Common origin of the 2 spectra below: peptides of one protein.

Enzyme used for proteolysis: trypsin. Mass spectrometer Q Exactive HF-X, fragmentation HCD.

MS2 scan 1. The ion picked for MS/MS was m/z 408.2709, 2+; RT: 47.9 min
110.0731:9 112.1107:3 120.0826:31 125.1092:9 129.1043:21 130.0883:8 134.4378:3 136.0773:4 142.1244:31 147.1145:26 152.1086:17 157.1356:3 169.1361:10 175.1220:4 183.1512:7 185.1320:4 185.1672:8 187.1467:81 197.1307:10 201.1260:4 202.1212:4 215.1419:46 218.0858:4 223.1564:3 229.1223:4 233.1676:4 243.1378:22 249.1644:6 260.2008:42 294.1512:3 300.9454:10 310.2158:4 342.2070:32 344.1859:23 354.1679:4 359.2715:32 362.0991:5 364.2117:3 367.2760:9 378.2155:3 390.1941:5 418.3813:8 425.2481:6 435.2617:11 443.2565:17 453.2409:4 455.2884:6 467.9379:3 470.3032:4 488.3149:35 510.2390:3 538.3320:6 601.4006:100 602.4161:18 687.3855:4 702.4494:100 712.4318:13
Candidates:
#1 LTIEVLK (0.99)
Fragment assignments:
m/z 702.4494: y6
m/z 601.4006: y5
m/z 187.1467: a2
m/z 215.1419: b2
m/z 260.2008: y2
m/z 488.3149: y4
m/z 342.2070: int. IEV
m/z 359.2715: y3
m/z 147.1145: y1
m/z 344.1859: int. TIE
m/z 243.1378: int. IE
m/z 129.1043: y1-H2O
m/z 443.2565: int. TIEV
m/z 197.1307: b2-H2O
m/z 130.0883: y1-NH3
m/z 538.3320: b5-H2O
m/z 470.3032: y4-H2O
m/z 201.1260: int. EV-CO
m/z 310.2158: b3-H2O
m/z 229.1223: int. EV

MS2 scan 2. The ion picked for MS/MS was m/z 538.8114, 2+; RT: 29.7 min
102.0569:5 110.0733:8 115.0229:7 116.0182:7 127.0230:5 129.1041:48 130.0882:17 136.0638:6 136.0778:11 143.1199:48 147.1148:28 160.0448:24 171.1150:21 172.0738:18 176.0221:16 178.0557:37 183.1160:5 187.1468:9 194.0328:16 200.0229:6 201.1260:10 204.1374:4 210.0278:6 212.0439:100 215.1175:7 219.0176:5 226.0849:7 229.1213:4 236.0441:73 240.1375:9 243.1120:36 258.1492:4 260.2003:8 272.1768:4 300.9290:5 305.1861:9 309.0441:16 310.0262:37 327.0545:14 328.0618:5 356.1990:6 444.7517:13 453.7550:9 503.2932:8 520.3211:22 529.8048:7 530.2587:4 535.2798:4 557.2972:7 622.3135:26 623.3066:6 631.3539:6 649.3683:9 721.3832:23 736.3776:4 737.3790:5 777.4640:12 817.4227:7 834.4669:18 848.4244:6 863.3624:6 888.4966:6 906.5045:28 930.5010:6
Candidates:
#1 AVEKEPYLK (0.99)
Fragment assignments:
m/z 143.1199: a2
m/z 129.1041: y1-H2O
m/z 147.1148: y1
m/z 906.5045: y7
m/z 520.3211: y4
m/z 171.1150: b2
m/z 130.0882: y1-NH3
m/z 444.7517: y7-H2O++
m/z 777.4640: y6
m/z 136.0778: immonium Y
m/z 453.7550: y7++
m/z 649.3683: y5
m/z 260.2003: y2
m/z 503.2932: y8++
m/z 817.4227: b7
m/z 529.8048: prec-H2O++
m/z 557.2972: b5
m/z 631.3539: y5-H2O
m/z 888.4966: y7-H2O
m/z 930.5010: b8
m/z 102.0569: immonium E
Probable co-eluting peptide: NGALVSTETGK/2 at m/z 538.79, with b2 172.0738, y2 204.1374, b3 243.1120, y3 305.1861, b4 356.1990, y5 535.2798, y6 622.3135, y7 721.3832, y8 834.4669

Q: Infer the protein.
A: Alpha-glycerophosphate oxidase (RAK27_15370, A0AAW9JXK7, Carnobacterium maltaromaticum).

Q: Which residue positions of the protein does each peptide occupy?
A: AVEKEPYLK (146-154), LTIEVLK (174-180).

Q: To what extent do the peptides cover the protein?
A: 16 of its 550 residues (3%).